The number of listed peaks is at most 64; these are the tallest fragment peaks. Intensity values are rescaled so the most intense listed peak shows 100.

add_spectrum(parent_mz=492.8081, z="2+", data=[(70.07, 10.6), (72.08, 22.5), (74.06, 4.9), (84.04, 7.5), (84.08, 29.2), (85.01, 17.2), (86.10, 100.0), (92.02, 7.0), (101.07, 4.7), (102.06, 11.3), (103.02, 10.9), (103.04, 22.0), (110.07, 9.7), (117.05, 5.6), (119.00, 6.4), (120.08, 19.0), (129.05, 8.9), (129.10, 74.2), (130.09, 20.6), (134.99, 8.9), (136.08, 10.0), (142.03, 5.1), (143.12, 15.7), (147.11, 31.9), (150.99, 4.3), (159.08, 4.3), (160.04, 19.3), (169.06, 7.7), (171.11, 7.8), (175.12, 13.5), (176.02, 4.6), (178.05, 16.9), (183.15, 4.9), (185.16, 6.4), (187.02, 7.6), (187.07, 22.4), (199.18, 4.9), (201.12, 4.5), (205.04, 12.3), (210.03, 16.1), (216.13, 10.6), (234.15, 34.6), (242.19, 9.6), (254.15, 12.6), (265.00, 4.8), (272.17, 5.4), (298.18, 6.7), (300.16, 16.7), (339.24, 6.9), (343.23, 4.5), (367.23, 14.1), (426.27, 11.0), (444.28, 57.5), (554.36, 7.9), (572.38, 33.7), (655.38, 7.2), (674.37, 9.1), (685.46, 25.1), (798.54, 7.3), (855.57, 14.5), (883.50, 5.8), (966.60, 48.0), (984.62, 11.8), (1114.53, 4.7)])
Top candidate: EGIIKPISK (confidence 0.99)
Mods: none; Formula: C45H81N11O13; Precursor mass error: +0.1 ppm; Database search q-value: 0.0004; Measured neutral mass: 983.602 Da; Stretches of unproven order: P6-I7
Peak labels: 70.07 [Imm-P]; 84.04 [Imm-E-H2O]; 84.08 [Imm-K-NH3]; 86.10 [Imm-L/I]; 102.06 [a1]; 129.10 [y1-H2O]; 130.09 [y1-NH3]; 143.12 [int. GI-CO]; 147.11 [y1]; 159.08 [a2]; 169.06 [b2-H2O]; 171.11 [int. GI]; 187.07 [b2]; 201.12 [int. IS]; 216.13 [y2-H2O]; 234.15 [y2]; 242.19 [int. IK]; 298.18 [int. PIS]; 300.16 [b3]; 339.24 [int. IKP]; 343.23 [y6²⁺]; 367.23 [b7-H2O²⁺]; 426.27 [y4-H2O]; 444.28 [y4]; 554.36 [y5-H2O]; 572.38 [y5]; 685.46 [y6]; 798.54 [y7]; 855.57 [y8]

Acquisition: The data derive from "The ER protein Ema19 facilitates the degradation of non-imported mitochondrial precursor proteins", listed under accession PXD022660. Species listed for the study: Chlamydomonas reinhardtii and Saccharomyces cerevisiae. Sample details: material: cell lysate; medium: full medium with 2% glucose; extract: GFP-Trap co-immunoprecipitation, on-bead tryptic digest. Protease used: trypsin. What were the spectra measured on? Q Exactive HF. Charge deconvolution was applied to those fragments whose charge was readable.